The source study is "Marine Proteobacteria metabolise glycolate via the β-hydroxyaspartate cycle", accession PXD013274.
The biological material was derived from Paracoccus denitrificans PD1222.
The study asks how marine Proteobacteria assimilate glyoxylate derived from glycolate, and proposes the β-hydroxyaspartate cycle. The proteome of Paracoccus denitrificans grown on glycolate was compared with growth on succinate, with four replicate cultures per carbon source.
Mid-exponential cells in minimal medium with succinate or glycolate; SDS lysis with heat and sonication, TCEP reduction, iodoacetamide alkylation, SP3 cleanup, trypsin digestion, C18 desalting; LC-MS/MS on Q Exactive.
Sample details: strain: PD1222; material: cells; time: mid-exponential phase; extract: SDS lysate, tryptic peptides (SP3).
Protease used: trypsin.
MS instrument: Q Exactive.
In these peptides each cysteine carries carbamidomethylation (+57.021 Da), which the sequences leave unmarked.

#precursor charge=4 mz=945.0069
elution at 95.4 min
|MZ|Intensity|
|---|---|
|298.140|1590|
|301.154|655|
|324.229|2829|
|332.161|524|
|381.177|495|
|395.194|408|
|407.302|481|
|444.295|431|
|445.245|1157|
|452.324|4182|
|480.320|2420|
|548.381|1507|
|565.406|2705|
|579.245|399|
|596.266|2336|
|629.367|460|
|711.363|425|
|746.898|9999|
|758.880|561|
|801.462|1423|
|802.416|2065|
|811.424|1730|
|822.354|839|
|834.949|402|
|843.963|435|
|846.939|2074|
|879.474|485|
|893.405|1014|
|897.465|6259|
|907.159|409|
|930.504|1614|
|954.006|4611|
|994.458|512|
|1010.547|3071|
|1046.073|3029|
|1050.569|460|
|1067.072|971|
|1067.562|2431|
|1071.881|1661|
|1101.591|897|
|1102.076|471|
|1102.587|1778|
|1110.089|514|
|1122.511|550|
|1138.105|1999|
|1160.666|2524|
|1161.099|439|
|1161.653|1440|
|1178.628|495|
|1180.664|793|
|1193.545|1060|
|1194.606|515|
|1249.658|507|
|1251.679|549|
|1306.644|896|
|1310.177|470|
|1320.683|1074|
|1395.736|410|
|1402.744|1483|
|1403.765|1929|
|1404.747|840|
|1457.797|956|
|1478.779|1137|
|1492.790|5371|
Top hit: LKPLLPPEASNPEATQALLTAEPGSALHETQQGLVR, probability 99%
Modifications: none
Precursor error: -3.3 ppm
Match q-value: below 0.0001
Organism: Paracoccus denitrificans
Precursor neutral mass: 3775.998 Da
Residues the ladder does not order: L1-L4, P6-N11, E13-A14, G24-S25, A26-L27, T30-Q32, G33-R36
Peak identities: 298.140 -> int(PEA), 301.154 -> int(ATQ), 324.229 -> int(PLL), 395.194 -> int(PPEA), 444.295 -> y4, 452.324 -> b4, 548.381 -> b5-NH3, 565.406 -> b5, 596.266 -> int(PPEASN), 629.367 -> b12++, 746.898 -> y14++, 801.462 -> y7, 802.416 -> y15-H2O++, 811.424 -> y15++, 834.949 -> b16-H2O++, 843.963 -> b16++, 846.939 -> y16++, 879.474 -> b17++, 897.465 -> y17++, 930.504 -> y8, 954.006 -> y18++, 1010.547 -> y19++, 1046.073 -> y20++, 1067.562 -> y9, 1101.591 -> y21-NH3++, 1110.089 -> y21++, 1160.666 -> b11, 1251.679 -> y11, 1395.736 -> y13, 1457.797 -> b14, 1492.790 -> y14